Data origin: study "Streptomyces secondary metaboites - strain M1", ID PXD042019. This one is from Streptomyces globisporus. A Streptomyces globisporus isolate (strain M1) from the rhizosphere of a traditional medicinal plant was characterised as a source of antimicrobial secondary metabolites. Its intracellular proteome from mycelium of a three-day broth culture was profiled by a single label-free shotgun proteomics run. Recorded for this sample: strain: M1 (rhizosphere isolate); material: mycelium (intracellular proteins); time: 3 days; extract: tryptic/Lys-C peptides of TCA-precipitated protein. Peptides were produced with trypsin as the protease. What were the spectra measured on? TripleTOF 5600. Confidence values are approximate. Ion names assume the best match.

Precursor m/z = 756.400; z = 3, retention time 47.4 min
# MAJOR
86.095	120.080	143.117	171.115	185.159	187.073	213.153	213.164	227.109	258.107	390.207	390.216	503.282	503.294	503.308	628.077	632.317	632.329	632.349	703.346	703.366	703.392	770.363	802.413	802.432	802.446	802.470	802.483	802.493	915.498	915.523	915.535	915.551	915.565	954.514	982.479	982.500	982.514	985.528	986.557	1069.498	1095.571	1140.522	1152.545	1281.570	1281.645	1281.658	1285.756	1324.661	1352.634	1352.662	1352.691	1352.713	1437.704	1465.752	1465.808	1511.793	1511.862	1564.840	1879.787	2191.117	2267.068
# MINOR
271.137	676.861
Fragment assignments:
390.207 y4
503.294 y5 +L
632.329 y6 +E
703.366 y7 +A
802.446 y8 +V
915.523 y9 +I
986.557 y10 +A
1511.793 y15
213.164 b2 +IV
982.479 b8
1095.571 b9 +I
1281.645 b11 +GE
1352.662 b12 +A
1465.752 b13 +I
1564.840 b14 +V
632.317 b11-H2O++
258.107 internal GEA
86.095 imm. L/I
Best candidate: IVEEREPEIGEAIVAELGGTR [confident, 99%]
Modified residues: none | Molecular formula: C97H163N27O35 | Calculated monoisotopic mass: 2266.1805 Da | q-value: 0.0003 | From protein: Aldehyde dehydrogenase (SGL43_04414, A0ABN8V5T9) | Protein positions: 79-99 | Protein's organism: Streptomyces globisporus | Measured neutral mass: 2266.178 Da